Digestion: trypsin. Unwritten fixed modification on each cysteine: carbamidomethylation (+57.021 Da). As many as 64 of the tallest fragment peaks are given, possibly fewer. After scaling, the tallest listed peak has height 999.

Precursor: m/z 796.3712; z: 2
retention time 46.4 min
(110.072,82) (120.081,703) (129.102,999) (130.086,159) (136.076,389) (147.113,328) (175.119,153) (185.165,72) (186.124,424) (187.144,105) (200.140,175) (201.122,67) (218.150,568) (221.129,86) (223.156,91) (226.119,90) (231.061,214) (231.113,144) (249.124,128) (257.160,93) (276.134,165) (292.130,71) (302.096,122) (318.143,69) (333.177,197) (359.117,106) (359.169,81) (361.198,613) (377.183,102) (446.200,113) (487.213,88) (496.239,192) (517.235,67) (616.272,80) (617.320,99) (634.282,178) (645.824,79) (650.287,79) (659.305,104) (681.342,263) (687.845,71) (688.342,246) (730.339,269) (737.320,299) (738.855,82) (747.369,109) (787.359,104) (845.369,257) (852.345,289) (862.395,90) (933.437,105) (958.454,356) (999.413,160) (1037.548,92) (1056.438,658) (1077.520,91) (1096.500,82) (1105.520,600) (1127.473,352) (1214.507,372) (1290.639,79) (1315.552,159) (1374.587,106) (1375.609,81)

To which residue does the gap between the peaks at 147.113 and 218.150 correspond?
The residue mass of alanine (A) is 71.037, which matches the gap of 71.037.

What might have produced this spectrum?
DDAGKFLN(+0.98)AYYDAK, probability 0.99

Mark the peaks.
[(129.102, "y1-H2O"), (120.081, "immonium F"), (1105.520, "y9"), (218.150, "y2"), (186.124, "GK internal"), (136.076, "immonium Y"), (958.454, "y8"), (147.113, "y1"), (730.339, "y6"), (681.342, "y12^2+"), (845.369, "y7"), (231.061, "b2"), (333.177, "y3"), (496.239, "y4"), (634.282, "b6"), (200.140, "y2-H2O"), (130.086, "y1-NH3"), (302.096, "b3"), (747.369, "b7"), (359.117, "b4"), (1374.587, "b12"), (933.437, "b9"), (787.359, "prec-H2O^2+"), (659.305, "y5"), (257.160, "AGK internal"), (862.395, "b8"), (487.213, "b5"), (738.855, "y13^2+"), (1096.500, "b10"), (616.272, "b6-H2O"), (1290.639, "y11"), (645.824, "y11^2+"), (201.122, "y2-NH3")]

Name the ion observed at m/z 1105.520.
Identity of m/z 1105.520: y9 - the last 9 residues (FLNAYYDAK), charge 1+.

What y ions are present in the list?
y1, y2, y3, y4, y5, y6, y7, y8, y9, y11, y12 and y13.